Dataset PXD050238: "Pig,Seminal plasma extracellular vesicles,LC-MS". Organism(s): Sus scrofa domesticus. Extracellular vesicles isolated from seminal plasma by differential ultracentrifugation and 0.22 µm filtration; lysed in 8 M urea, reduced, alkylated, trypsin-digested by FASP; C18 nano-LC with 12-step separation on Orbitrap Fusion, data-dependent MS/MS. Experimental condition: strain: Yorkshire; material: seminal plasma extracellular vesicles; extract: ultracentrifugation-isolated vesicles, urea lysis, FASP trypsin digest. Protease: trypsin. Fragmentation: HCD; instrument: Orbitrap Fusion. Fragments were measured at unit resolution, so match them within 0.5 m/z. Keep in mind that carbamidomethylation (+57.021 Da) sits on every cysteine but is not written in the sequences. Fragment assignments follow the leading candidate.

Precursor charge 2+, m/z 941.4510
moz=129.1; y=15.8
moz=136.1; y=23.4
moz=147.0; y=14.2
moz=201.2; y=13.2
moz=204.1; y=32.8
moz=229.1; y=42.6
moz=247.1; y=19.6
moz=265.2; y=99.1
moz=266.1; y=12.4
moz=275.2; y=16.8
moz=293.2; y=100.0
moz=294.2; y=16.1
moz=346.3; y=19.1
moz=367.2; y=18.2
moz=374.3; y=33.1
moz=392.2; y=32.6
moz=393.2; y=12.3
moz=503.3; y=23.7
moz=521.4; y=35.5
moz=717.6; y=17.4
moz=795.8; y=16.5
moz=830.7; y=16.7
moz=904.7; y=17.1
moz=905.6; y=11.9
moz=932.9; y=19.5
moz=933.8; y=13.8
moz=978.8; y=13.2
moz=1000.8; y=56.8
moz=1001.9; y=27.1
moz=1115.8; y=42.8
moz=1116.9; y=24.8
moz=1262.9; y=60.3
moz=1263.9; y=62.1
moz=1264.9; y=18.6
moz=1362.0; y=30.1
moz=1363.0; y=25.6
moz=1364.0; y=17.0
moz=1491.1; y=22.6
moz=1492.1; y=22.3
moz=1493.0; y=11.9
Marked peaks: y1-18 (129.1), imm(Y) (136.1), y1 (147.0), y2 (204.1), a2 (265.2), b2-18 (275.2), b2 (293.2), y3 (367.2), b3-18 (374.3), b3 (392.2), b3 13C (393.2), b4-18 (503.3), b4 (521.4), y15^2 (795.8), b7 or y9-17 (904.7), precursor-18^2 (932.9), y10 (978.8), y11 (1115.8), y11 13C (1116.9), y12 (1262.9), y13 (1362.0), y13 13C (1363.0), y14 (1491.1), y14 13C (1492.1)
Likeliest peptide: EYVEVFDGLLSGPSYGK and a sodium ion in place of a proton (+21.982 Da), position not fixed by the fragments
Reliability: 90%